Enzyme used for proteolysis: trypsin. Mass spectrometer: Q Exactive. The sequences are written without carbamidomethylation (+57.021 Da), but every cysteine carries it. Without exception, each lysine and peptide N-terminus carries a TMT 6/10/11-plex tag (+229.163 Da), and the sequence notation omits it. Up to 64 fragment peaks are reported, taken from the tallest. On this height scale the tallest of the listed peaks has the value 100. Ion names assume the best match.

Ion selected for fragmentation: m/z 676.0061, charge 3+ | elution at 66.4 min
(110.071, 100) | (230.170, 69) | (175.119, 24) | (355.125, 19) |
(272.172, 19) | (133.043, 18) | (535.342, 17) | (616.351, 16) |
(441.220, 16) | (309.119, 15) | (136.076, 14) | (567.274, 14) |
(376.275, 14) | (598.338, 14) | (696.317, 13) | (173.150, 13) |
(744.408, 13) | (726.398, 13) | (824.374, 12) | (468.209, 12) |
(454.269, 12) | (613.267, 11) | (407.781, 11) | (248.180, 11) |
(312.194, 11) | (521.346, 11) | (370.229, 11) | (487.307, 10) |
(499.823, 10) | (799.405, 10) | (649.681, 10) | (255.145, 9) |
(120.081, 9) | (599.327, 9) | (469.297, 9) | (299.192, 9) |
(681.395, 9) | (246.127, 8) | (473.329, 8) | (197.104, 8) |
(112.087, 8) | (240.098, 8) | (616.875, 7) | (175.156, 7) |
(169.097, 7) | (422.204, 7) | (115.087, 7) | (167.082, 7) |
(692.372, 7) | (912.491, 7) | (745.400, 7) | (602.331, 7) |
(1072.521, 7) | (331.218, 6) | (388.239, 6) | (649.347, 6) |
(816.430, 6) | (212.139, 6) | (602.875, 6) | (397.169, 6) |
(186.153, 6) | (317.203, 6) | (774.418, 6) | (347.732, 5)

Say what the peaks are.
ion	m/z
y1 +R	175.12
y2 +P	272.17
y5 +STR	616.35
y6 +E	745.40
y7 +A	816.43
b1 +S[Phospho]	397.17
b2 +A	468.21
b3 +V	567.27
b4 +E	696.32
b5 +Q	824.37
y2-NH3	255.15
y5-NH3	599.33
y7-NH3	799.41
y8-NH3	912.49
y9-NH3	1072.52
b2-H3PO4	370.23
b3-H3PO4	469.30
b4-H3PO4	598.34
b5-H3PO4	726.40
imm(R-NH3)	112.09
imm(C(cam))	133.04
intact tag	230.17

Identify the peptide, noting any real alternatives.
S[Phospho]AVEQLCLAESTRPR
Confidence: 99%

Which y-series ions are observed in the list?
y1, y2, y5, y6 and y7.